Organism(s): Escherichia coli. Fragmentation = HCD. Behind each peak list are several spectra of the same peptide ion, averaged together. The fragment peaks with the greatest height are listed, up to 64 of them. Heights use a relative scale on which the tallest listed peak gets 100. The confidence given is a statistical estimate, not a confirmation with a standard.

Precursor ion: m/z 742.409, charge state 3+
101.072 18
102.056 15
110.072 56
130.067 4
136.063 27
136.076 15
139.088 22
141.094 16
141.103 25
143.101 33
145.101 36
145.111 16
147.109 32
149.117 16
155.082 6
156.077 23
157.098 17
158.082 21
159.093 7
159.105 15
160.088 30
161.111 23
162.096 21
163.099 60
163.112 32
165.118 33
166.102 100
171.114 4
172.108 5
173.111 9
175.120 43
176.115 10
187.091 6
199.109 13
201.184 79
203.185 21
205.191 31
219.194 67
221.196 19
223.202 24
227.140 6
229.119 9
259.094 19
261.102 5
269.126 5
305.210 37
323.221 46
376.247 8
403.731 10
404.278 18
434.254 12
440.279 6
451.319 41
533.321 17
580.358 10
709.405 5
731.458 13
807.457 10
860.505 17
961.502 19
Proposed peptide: [+304.2054]-VEVVEAQSATTPEEK[+304.2054] (very likely, 90%)
Mods: an iTRAQ 8-plex tag on the N-terminus and an iTRAQ 8-plex tag on K15; Chemical formula: C82[13C]14H161N23[15N]2O34; Monoisotopic mass: 2224.2048 Da; Cleavages seen: 8 of 14; Source protein: Multidrug resistance protein MdtA (mdtA, P76397); Protein's organism: Escherichia coli; Residues the ladder does not order: A6-T11
What each peak is:
451.319,y1
305.210,whole tag
404.278,b1
101.072,Imm-Q
860.505,b5
533.321,b2
102.056,Imm-E
731.458,b4
580.358,y2
403.731,y4^2+
709.405,y3